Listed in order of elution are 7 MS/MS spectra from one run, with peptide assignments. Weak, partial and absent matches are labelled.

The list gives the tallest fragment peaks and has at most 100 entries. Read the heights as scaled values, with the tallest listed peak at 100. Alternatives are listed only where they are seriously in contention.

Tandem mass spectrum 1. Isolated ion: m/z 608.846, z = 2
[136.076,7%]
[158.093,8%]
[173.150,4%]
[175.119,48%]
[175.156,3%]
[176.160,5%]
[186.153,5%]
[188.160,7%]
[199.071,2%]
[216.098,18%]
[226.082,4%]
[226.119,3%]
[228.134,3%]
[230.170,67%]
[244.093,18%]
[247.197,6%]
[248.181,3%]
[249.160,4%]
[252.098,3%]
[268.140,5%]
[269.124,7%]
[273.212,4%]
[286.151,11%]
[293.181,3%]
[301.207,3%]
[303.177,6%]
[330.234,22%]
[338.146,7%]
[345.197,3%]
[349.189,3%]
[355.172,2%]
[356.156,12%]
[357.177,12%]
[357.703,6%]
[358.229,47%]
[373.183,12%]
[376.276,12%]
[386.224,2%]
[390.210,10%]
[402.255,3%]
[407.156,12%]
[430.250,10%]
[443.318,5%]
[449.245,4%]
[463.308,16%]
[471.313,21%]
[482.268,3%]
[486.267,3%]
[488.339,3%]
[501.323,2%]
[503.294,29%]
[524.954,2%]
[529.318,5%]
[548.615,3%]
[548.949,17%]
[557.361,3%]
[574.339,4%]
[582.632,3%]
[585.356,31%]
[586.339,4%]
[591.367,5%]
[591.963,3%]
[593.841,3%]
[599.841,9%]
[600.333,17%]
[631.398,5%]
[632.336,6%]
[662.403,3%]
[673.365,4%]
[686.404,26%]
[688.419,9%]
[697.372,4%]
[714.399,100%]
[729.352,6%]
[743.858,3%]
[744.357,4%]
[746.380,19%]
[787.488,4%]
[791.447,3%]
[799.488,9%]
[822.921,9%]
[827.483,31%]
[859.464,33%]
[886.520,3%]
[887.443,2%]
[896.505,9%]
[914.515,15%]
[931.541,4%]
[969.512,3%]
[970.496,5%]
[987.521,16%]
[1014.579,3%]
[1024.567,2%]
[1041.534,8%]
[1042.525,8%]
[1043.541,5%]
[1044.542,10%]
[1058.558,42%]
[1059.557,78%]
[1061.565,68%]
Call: (tmt)-QLNEISQR
How sure: almost certain
Peak assignments: 175.119 (y1 +R), 303.177 (y2 +Q), 390.210 (y3 +S), 503.294 (y4 +I), 632.336 (y5 +E), 746.380 (y6 +N), 859.464 (y7 +L), 358.229 (b1 +(tmt)-Q), 471.313 (b2 +L), 585.356 (b3 +N), 714.399 (b4 +E), 827.483 (b5 +I), 914.515 (b6 +S), 158.093 (y1-NH3), 286.151 (y2-NH3), 373.183 (y3-NH3), 486.267 (y4-NH3), 729.352 (y6-NH3), 697.372 (b4-NH3), 896.505 (b6-H2O), 1024.567 (b7-H2O), 330.234 (a1), 443.318 (a2), 557.361 (a3), 686.404 (a4), 799.488 (a5), 886.520 (a6), 599.841 (prec-H2O++), 600.333 (prec-NH3++), 216.098 (SQ internal), 226.082 (NE-H2O internal), 228.134 (LN internal), 244.093 (NE internal), 357.177 (LNE internal), 230.170 (cleaved tag)

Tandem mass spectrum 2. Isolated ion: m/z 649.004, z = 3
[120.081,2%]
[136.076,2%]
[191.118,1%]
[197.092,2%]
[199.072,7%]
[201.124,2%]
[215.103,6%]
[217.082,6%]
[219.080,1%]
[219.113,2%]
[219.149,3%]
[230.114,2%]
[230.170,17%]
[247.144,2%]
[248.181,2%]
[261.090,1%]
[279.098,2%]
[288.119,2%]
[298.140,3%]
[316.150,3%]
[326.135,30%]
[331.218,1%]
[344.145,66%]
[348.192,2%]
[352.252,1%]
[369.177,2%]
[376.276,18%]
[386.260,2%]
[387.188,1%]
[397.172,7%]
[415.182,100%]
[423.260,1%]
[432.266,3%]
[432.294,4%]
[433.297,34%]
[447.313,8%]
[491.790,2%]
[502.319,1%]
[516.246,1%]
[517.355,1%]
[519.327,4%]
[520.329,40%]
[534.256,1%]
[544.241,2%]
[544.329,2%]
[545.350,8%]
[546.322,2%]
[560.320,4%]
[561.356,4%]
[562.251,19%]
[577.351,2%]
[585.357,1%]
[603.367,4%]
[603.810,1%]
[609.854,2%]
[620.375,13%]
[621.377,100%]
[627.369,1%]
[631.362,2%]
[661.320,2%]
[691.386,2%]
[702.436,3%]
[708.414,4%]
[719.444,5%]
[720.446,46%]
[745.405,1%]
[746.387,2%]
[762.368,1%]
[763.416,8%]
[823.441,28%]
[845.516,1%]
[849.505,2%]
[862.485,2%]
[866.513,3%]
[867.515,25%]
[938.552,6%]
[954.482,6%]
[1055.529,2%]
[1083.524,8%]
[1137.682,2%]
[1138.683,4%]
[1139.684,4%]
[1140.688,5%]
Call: (tmt)-TTLYDMEVDSNAK(tmt)
How sure: highly likely
Peak assignments: 376.276 (y1 +K(tmt)), 447.313 (y2 +A), 561.356 (y3 +N), 763.416 (y5 +DS), 862.485 (y6 +V), 331.218 (b1 +(tmt)-T), 432.266 (b2 +T), 545.350 (b3 +L), 708.414 (b4 +Y), 823.441 (b5 +D), 954.482 (b6 +M), 1083.524 (b7 +E), 544.329 (y3-NH3), 631.362 (y4-NH3), 745.405 (y5-H2O), 746.387 (y5-NH3), 517.355 (a3), 1055.529 (a7), 136.076 (Y immonium), 230.170 (cleaved tag)

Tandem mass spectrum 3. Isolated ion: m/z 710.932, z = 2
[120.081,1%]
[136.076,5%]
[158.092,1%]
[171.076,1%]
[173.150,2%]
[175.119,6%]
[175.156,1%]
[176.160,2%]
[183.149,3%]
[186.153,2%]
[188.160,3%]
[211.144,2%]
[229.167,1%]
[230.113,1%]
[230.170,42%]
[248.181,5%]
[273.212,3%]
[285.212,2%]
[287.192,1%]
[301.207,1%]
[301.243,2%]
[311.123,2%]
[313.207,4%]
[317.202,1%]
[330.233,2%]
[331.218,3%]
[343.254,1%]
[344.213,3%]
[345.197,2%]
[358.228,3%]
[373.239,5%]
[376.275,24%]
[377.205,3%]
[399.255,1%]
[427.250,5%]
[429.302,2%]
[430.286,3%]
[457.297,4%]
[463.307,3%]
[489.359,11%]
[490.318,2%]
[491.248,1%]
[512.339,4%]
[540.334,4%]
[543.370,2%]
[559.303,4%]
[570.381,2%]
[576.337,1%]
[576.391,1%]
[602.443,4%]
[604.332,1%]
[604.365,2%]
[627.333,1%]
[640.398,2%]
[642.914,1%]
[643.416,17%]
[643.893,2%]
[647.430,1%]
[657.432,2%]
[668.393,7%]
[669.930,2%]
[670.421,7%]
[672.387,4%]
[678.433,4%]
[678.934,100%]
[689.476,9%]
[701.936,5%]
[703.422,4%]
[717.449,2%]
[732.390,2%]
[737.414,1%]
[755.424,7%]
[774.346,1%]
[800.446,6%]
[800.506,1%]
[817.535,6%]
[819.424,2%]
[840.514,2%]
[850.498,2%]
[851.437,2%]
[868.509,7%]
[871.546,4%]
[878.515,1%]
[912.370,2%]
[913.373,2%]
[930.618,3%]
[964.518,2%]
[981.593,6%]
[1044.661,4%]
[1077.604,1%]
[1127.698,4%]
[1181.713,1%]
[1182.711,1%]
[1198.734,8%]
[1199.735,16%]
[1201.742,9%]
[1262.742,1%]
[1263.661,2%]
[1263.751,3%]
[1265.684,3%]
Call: (tmt)-QVM(ox)SQLIK(tmt)
How sure: about even
Not ruled out: (tmt)-QVM(ox)QSLIK(tmt) (less likely)
The peaks leave doubt about the order of one residue pair.
Peak assignments (first sequence): 376.275 (y1 +K(tmt)), 489.359 (y2 +I), 602.443 (y3 +L), 817.535 (y5 +SQ), 358.228 (b1 +(tmt)-Q), 457.297 (b2 +V), 604.332 (b3 +M(ox)), 819.424 (b5 +SQ), 800.506 (y5-NH3), 540.334 (b3-CH4SO), 755.424 (b5-CH4SO), 868.509 (b6-CH4SO), 981.593 (b7-CH4SO), 330.233 (a1), 429.302 (a2), 576.337 (a3), 678.934 (prec-CH4SO++), 230.170 (cleaved tag)

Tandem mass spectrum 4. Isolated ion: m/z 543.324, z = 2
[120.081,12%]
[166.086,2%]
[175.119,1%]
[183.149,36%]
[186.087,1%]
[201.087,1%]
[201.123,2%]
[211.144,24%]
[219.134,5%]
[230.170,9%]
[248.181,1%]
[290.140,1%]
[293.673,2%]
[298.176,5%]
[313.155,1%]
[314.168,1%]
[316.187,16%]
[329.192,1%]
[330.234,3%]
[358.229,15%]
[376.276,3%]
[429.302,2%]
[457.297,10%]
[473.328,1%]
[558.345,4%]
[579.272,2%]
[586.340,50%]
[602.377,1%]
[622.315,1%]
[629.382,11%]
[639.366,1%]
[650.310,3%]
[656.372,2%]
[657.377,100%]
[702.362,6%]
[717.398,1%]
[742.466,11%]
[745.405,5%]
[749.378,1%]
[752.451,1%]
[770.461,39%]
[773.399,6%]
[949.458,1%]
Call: (tmt)-QVEAIPLS
How sure: highly likely
Peak assignments: 219.134 (y2 +LS), 316.187 (y3 +P), 358.229 (b1 +(tmt)-Q), 457.297 (b2 +V), 586.340 (b3 +E), 657.377 (b4 +A), 770.461 (b5 +I), 201.123 (y2-H2O), 298.176 (y3-H2O), 639.366 (b4-H2O), 752.451 (b5-H2O), 330.234 (a1), 429.302 (a2), 558.345 (a3), 629.382 (a4), 742.466 (a5), 183.149 (IP-CO internal), 201.087 (EA internal), 211.144 (IP internal), 314.168 (EAI internal), 230.170 (cleaved tag)

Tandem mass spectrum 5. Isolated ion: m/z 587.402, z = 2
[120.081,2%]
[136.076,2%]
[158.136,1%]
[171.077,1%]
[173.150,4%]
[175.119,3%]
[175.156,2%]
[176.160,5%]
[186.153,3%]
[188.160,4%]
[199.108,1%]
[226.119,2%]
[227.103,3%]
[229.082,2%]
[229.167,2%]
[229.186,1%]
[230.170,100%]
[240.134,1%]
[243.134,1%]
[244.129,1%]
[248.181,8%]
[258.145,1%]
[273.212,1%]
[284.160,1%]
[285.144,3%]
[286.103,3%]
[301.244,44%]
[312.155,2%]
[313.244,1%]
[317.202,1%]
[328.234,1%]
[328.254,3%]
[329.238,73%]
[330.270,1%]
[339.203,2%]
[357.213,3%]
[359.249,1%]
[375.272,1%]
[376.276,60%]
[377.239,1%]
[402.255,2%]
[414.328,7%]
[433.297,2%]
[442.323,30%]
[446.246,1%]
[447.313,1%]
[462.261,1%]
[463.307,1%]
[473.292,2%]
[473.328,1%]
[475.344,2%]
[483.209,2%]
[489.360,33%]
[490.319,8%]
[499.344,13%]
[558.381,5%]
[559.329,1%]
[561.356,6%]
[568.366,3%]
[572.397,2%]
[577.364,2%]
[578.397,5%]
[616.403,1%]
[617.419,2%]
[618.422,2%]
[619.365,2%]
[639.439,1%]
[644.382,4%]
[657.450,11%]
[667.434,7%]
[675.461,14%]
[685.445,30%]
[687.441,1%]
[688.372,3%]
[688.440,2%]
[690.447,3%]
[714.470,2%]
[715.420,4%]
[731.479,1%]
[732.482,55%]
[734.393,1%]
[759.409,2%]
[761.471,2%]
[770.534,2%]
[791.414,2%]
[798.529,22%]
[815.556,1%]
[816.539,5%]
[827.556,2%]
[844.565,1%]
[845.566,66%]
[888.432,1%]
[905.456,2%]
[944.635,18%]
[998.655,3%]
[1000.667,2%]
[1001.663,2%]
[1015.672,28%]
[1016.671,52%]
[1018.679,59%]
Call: (tmt)-VIGSVIK(tmt)
How sure: about even
Peak assignments: 376.276 (y1 +K(tmt)), 489.360 (y2 +I), 675.461 (y4 +SV), 732.482 (y5 +G), 845.566 (y6 +I), 329.238 (b1 +(tmt)-V), 442.323 (b2 +I), 499.344 (b3 +G), 685.445 (b5 +SV), 798.529 (b6 +I), 359.249 (y1-NH3), 657.450 (y4-H2O), 714.470 (y5-H2O), 827.556 (y6-H2O), 568.366 (b4-H2O), 667.434 (b5-H2O), 301.244 (a1), 414.328 (a2), 770.534 (a6), 578.397 (prec-H2O++), 226.119 (GSV-H2O internal), 240.134 (IGS-H2O internal), 244.129 (GSV internal), 258.145 (IGS internal), 357.213 (IGSV internal), 230.170 (cleaved tag)

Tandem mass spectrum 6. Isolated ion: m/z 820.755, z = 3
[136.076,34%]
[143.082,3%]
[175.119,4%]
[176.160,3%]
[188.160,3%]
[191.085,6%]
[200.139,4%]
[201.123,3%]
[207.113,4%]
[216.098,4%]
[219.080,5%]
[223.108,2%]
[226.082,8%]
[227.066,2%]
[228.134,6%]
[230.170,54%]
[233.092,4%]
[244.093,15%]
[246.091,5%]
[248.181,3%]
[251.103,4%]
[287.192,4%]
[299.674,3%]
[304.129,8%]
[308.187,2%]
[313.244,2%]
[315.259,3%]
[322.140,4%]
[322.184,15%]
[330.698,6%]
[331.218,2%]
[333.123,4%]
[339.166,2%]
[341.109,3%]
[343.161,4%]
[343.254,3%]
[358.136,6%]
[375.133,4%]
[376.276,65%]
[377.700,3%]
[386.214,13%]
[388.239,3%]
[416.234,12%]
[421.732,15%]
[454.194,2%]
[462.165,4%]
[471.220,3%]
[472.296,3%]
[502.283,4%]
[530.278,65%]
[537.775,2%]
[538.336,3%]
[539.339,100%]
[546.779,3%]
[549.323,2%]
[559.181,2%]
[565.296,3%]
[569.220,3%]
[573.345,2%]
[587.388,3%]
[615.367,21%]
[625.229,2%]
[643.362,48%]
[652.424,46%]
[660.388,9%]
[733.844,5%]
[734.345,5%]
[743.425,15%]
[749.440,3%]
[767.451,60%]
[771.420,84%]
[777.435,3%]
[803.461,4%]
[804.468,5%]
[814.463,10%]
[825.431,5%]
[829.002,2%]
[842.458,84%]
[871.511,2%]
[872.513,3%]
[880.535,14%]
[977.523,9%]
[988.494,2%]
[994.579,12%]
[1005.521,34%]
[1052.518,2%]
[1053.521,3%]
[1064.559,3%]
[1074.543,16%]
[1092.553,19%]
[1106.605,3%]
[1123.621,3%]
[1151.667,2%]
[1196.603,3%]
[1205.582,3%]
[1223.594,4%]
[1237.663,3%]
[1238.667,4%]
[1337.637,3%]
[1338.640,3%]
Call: (tmt)-GENLQAYSMNENLDIYK(tmt)
How sure: almost certain
Peak assignments: 376.276 (y1 +K(tmt)), 539.339 (y2 +Y), 652.424 (y3 +I), 767.451 (y4 +D), 880.535 (y5 +L), 994.579 (y6 +N), 1123.621 (y7 +E), 1237.663 (y8 +N), 287.192 (b1 +(tmt)-G), 416.234 (b2 +E), 530.278 (b3 +N), 643.362 (b4 +L), 771.420 (b5 +Q), 842.458 (b6 +A), 1005.521 (b7 +Y), 1092.553 (b8 +S), 1223.594 (b9 +M), 1337.637 (b10 +N), 749.440 (y4-H2O), 825.431 (b6-NH3), 988.494 (b7-NH3), 1074.543 (b8-H2O), 1205.582 (b9-H2O), 388.239 (a2), 502.283 (a3), 615.367 (a4), 743.425 (a5), 814.463 (a6), 977.523 (a7), 1064.559 (a8), 191.085 (SM-CO internal), 200.139 (NL-CO internal), 216.098 (EN-CO internal), 219.080 (SM internal), 223.108 (YS-CO internal), 226.082 (EN-H2O internal), 228.134 (NL internal), 233.092 (YS-H2O internal), 244.093 (EN internal), 246.091 (MN internal), 251.103 (YS internal), 304.129 (AYS-H2O internal), 322.140 (AYS internal), 333.123 (SMN internal), 343.161 (NLD internal), 358.136 (NEN internal), 375.133 (MNE internal), 462.165 (SMNE internal), 471.220 (NENL internal), 136.076 (Y immonium), 230.170 (cleaved tag), 1238.667 (y8 iso1), 1338.640 (b10 iso1)

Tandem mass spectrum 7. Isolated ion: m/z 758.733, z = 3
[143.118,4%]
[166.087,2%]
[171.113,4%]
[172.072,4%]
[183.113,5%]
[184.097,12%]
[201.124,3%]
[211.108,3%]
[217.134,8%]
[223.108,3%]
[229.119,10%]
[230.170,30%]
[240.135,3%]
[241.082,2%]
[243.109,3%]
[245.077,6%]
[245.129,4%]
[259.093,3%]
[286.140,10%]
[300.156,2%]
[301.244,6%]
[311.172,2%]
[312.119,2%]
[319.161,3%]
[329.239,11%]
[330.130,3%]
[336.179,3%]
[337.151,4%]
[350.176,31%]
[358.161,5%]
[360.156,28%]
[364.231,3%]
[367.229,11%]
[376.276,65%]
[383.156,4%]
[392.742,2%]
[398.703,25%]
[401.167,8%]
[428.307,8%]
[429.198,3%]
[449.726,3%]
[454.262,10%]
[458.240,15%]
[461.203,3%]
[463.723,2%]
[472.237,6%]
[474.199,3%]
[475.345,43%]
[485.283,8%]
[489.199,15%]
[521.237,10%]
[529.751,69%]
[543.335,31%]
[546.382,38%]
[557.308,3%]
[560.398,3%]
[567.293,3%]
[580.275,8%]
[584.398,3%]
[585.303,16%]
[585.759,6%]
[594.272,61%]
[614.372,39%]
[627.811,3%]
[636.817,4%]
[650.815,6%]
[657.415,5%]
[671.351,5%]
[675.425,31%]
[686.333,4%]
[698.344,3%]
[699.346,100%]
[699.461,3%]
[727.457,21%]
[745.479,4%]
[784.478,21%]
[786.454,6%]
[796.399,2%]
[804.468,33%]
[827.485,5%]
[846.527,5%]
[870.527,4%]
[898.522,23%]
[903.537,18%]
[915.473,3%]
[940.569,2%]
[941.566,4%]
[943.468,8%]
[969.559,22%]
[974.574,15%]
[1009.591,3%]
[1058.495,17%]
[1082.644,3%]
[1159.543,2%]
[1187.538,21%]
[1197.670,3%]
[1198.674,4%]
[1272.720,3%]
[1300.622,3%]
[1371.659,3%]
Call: (tmt)-HSMNPFDEIAVEEAVK(tmt)
How sure: almost certain
Peak assignments: 376.276 (y1 +K(tmt)), 475.345 (y2 +V), 546.382 (y3 +A), 675.425 (y4 +E), 804.468 (y5 +E), 903.537 (y6 +V), 974.574 (y7 +A), 367.229 (b1 +(tmt)-H), 454.262 (b2 +S), 585.303 (b3 +M), 699.346 (b4 +N), 350.176 (b4++), 796.399 (b5 +P), 398.703 (b5++), 943.468 (b6 +F), 472.237 (b6++), 1058.495 (b7 +D), 529.751 (b7++), 1187.538 (b8 +E), 594.272 (b8++), 1300.622 (b9 +I), 650.815 (b9++), 1371.659 (b10 +A), 686.333 (b10++), 657.415 (y4-H2O), 786.454 (y5-H2O), 567.293 (b3-H2O), 463.723 (b6-NH3++), 521.237 (b7-NH3++), 585.759 (b8-NH3++), 557.308 (a3), 671.351 (a4), 915.473 (a6), 1159.543 (a8), 143.118 (AV-CO internal), 171.113 (AV internal), 201.124 (VE-CO internal), 211.108 (VE-H2O internal), 217.134 (PF-CO internal), 229.119 (VE internal), 241.082 (EE-H2O internal), 245.077 (DE internal), 245.129 (PF internal), 259.093 (EE internal), 300.156 (AVE internal), 312.119 (EEA-H2O internal), 330.130 (EEA internal), 358.161 (DEI internal), 360.156 (PFD internal), 429.198 (DEIA internal), 474.199 (NPFD internal), 489.199 (PFDE internal), 230.170 (cleaved tag)

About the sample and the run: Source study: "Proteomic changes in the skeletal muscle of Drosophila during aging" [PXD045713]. Biological source: Drosophila melanogaster. Sample details: run type: fraction series; strain: w1118; material: thorax (skeletal muscle), male; mixed conditions: age 1 week and 8 weeks; fraction: 12. The digesting enzyme was trypsin. Measured on Orbitrap Fusion (HCD).